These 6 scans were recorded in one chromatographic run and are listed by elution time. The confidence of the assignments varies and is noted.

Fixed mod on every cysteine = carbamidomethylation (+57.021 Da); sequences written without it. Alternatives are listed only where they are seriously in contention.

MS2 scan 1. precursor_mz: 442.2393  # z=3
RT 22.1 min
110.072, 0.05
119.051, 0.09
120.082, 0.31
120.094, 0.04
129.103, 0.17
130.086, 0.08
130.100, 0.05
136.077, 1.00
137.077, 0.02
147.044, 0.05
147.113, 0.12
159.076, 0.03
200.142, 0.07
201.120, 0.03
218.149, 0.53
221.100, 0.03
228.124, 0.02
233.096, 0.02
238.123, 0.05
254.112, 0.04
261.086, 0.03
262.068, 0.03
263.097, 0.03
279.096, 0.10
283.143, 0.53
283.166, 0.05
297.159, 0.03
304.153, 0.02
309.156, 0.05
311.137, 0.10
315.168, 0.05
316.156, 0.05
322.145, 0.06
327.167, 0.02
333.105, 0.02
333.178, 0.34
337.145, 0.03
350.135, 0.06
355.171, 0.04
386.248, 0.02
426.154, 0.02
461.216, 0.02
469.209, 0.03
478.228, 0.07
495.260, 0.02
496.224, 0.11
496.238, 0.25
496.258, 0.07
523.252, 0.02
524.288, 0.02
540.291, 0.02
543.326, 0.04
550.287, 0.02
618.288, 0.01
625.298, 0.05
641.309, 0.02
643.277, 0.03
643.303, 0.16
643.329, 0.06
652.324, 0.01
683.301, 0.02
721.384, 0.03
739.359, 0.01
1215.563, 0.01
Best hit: unassigned
Precursor neutral mass: 1323.696 Da

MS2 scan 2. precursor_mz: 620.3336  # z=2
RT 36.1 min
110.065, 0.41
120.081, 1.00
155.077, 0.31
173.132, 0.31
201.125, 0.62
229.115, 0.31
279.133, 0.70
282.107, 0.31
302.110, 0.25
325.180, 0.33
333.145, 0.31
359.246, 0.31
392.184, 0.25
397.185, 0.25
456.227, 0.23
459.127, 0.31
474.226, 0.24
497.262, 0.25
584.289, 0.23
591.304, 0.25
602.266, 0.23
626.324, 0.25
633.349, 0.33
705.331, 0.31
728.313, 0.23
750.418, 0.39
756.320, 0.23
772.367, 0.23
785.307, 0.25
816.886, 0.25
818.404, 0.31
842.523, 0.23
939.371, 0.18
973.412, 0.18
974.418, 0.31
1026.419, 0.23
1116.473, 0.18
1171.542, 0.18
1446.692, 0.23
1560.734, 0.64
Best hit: unassigned
Precursor neutral mass: 1238.653 Da

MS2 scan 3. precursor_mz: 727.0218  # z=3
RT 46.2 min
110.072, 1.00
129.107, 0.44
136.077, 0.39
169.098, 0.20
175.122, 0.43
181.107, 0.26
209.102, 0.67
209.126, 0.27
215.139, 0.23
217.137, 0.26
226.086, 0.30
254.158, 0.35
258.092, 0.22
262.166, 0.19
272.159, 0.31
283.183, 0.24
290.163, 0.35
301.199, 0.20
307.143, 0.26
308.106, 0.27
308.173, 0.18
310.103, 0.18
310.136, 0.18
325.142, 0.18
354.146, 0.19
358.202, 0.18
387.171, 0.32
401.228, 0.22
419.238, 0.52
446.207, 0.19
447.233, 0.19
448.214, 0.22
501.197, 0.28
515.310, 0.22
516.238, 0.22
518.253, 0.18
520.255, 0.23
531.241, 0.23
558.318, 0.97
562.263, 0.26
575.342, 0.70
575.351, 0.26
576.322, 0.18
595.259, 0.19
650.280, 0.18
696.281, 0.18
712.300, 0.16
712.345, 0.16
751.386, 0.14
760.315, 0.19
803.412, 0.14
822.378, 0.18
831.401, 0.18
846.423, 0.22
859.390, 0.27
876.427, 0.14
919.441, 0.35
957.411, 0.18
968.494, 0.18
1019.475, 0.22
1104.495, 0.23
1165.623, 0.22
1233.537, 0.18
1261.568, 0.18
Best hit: unknown
Precursor neutral mass: 2178.044 Da

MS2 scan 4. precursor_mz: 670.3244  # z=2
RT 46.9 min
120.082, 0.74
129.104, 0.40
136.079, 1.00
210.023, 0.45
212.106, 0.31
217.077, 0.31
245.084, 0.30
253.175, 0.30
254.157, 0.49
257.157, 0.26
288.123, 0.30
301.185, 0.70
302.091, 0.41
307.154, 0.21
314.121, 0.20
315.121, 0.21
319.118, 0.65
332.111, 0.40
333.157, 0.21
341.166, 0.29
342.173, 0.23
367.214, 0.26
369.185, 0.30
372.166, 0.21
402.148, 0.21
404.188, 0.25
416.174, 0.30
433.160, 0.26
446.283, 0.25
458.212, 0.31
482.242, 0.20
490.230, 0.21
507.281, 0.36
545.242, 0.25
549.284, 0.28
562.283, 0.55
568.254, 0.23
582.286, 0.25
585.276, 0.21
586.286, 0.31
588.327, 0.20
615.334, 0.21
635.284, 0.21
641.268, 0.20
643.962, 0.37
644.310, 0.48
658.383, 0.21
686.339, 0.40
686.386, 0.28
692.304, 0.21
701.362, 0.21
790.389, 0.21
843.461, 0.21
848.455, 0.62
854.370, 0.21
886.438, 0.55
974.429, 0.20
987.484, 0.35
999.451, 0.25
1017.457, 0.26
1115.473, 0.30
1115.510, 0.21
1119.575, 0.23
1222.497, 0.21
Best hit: none found
Precursor neutral mass: 1338.634 Da

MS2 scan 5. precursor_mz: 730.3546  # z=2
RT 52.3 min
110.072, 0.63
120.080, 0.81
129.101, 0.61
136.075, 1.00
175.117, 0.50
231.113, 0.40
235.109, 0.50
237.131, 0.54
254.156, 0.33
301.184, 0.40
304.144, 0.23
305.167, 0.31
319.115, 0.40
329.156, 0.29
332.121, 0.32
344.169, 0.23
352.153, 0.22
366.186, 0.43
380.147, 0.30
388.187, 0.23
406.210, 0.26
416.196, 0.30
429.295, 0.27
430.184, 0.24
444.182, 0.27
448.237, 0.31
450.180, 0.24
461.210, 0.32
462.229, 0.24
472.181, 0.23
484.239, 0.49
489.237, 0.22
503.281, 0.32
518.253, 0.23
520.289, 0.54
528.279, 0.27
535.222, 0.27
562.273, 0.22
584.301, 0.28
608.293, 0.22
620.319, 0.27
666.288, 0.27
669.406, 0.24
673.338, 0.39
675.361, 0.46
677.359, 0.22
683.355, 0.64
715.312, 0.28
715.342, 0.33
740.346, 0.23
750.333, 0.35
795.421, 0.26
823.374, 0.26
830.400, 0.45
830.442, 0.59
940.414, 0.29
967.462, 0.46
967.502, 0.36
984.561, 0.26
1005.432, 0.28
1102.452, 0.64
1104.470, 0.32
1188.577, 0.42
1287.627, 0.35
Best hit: TYDIHFYPTFR
Assignment confidence: 0.70
Precursor neutral mass: 1458.695 Da
Fragment matches:
110.072, 0.63 "immonium H"
120.080, 0.81 "immonium F"
129.101, 0.61 "unknown"
136.075, 1.00 "immonium Y"
175.117, 0.50 "y1"
231.113, 0.40 "unknown"
235.109, 0.50 "unknown"
237.131, 0.54 "unknown"
254.156, 0.33 "unknown"
301.184, 0.40 "unknown"
304.144, 0.23 "unknown"
305.167, 0.31 "y2-NH3"
319.115, 0.40 "unknown"
329.156, 0.29 "unknown"
332.121, 0.32 "unknown"
344.169, 0.23 "unknown"
352.153, 0.22 "a3"
366.186, 0.43 "unknown"
380.147, 0.30 "b3"
388.187, 0.23 "unknown"
406.210, 0.26 "y3-NH3"
416.196, 0.30 "unknown"
429.295, 0.27 "unknown"
430.184, 0.24 "unknown"
444.182, 0.27 "unknown"
448.237, 0.31 "unknown"
450.180, 0.24 "unknown"
461.210, 0.32 "unknown"
462.229, 0.24 "unknown"
472.181, 0.23 "unknown"
484.239, 0.49 "y7++"
489.237, 0.22 "unknown"
503.281, 0.32 "unknown"
518.253, 0.23 "unknown"
520.289, 0.54 "y4"
528.279, 0.27 "unknown"
535.222, 0.27 "unknown"
562.273, 0.22 "unknown"
584.301, 0.28 "unknown"
608.293, 0.22 "unknown"
620.319, 0.27 "unknown"
666.288, 0.27 "unknown"
669.406, 0.24 "unknown"
673.338, 0.39 "unknown"
675.361, 0.46 "unknown"
677.359, 0.22 "unknown"
683.355, 0.64 "y5"
715.312, 0.28 "unknown"
715.342, 0.33 "unknown"
740.346, 0.23 "unknown"
750.333, 0.35 "unknown"
795.421, 0.26 "unknown"
823.374, 0.26 "unknown"
830.400, 0.45 "y6"
830.442, 0.59 "unknown"
940.414, 0.29 "b7"
967.462, 0.46 "y7"
967.502, 0.36 "unknown"
984.561, 0.26 "unknown"
1005.432, 0.28 "unknown"
1102.452, 0.64 "unknown"
1104.470, 0.32 "unknown"
1188.577, 0.42 "unknown"
1287.627, 0.35 "unknown"

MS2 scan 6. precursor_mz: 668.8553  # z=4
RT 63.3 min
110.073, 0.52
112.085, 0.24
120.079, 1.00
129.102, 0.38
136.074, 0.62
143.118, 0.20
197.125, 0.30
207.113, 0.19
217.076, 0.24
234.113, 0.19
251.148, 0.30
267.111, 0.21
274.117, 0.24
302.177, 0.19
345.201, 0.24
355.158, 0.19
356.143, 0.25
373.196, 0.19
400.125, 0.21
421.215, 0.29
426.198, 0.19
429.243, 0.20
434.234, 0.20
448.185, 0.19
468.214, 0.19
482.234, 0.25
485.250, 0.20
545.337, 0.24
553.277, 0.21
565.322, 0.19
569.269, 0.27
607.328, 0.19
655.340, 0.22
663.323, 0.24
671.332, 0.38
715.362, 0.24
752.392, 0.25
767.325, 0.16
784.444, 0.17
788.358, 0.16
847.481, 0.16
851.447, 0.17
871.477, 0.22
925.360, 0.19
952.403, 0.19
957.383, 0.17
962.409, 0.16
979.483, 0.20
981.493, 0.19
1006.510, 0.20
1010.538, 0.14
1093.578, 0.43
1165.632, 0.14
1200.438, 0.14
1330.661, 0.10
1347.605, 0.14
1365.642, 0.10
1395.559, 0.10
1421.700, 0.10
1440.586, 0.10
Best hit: no confident match
Precursor neutral mass: 2671.392 Da

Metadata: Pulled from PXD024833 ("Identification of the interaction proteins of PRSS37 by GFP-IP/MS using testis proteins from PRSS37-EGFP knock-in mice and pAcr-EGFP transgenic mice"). Taxon: Mus musculus. Sample details: material: testis; genotype: pAcr-EGFP transgenic; extract: anti-GFP immunoprecipitation. Protease: trypsin. For these measurements the instrument was TripleTOF 5600.